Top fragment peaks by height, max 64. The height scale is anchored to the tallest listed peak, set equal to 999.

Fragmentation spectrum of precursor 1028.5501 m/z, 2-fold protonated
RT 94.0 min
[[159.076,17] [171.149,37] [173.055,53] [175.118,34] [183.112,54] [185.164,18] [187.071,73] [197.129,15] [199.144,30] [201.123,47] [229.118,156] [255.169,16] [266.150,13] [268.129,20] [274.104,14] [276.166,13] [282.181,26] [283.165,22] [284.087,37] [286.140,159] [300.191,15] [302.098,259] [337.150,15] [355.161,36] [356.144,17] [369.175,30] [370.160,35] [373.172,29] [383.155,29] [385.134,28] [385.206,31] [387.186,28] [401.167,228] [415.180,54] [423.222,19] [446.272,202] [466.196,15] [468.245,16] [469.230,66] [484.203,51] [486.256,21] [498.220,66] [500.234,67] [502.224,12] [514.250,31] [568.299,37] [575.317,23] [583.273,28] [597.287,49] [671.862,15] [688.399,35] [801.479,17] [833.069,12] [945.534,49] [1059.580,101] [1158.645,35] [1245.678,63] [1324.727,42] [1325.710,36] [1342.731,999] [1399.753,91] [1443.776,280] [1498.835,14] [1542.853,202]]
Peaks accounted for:
| m/z | ion |
|---|---|
| 175.12 | y1 +R |
| 276.17 | y2 +T |
| 446.27 | y4 +GI |
| 575.32 | y5 +E |
| 688.40 | y6 +L |
| 801.48 | y7 +I |
| 945.53 | y9 +GS |
| 1059.58 | y10 +N |
| 1158.65 | y11 +V |
| 1245.68 | y12 +S |
| 1342.73 | y13 +P |
| 671.86 | y13++ |
| 1443.78 | y14 +T |
| 1542.85 | y15 +V |
| 229.12 | b2 +ID |
| 286.14 | b3 +G |
| 415.18 | b4 +E |
| 514.25 | b5 +V |
| 1324.73 | y13-H2O |
| 1325.71 | y13-NH3 |
| 268.13 | b3-H2O |
| 201.12 | a2 |
| 387.19 | a4 |
| 486.26 | a5 |
| 159.08 | internal GE-CO |
| 171.15 | internal VV-CO |
| 173.06 | internal DG |
| 187.07 | internal GE |
| 199.14 | internal VV |
| 282.18 | internal VVT-H2O |
| 284.09 | internal DGE-H2O |
| 300.19 | internal VVT |
| 302.10 | internal DGE |
| 385.21 | internal GEVV |
| 401.17 | internal DGEV |
Interpretation: IDGEVVTPSVNGSILEGITR
Posterior probability: 99%
Not ruled out: none
Modifications: none
Chemical formula: C88H150N24O32
Calculated monoisotopic mass: 2055.0848 Da
Source protein: Branched-chain-amino-acid aminotransferase (ilvE, A0A0B6AH93)
Observed mass: 2055.086 Da

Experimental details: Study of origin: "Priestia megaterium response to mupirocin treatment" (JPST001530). Biological source: Priestia megaterium NBRC 15308 = ATCC 14581. Recorded for this sample: strain: NBRC 15308 (ATCC 14581). Protease: trypsin. The instrument in this experiment was Q Exactive.